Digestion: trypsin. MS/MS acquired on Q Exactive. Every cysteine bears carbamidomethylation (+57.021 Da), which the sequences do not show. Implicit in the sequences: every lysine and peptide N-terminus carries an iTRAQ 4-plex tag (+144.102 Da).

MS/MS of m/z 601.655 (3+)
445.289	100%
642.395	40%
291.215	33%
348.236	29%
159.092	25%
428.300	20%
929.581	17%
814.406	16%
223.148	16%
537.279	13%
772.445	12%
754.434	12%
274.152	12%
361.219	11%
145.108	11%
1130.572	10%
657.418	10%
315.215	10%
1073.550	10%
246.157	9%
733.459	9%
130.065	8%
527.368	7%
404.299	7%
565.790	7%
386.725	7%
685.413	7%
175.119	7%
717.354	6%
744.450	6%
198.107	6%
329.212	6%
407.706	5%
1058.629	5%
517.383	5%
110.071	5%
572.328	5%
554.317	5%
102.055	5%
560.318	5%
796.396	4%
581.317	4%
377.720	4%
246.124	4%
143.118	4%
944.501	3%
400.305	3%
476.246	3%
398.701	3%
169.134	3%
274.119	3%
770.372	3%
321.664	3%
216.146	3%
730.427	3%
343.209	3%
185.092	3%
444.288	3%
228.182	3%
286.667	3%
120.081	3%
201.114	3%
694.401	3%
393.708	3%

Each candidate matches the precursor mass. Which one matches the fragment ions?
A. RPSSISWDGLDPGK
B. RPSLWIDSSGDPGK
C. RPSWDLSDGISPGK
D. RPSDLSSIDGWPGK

Answer: A

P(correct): 90%
Peak labels: 145.108 -> tag ion; 159.092 -> W immonium; 185.092 -> internal PS; 223.148 -> y3++; 246.124 -> internal SW-CO; 274.119 -> internal SW; 286.667 -> b4++; 291.215 -> y1+; 343.209 -> b5++; 348.236 -> y2+; 377.720 -> b6-H2O++; 386.725 -> b6++; 445.289 -> y3+; 537.279 -> b8++; 554.317 -> b4-H2O+; 560.318 -> y4+; 565.790 -> b9++; 572.328 -> b4+; 657.418 -> a5+; 685.413 -> b5+; 730.427 -> y6+; 744.450 -> a6+; 754.434 -> b6-H2O+; 772.445 -> b6+; 1073.550 -> b8+; 1130.572 -> b9+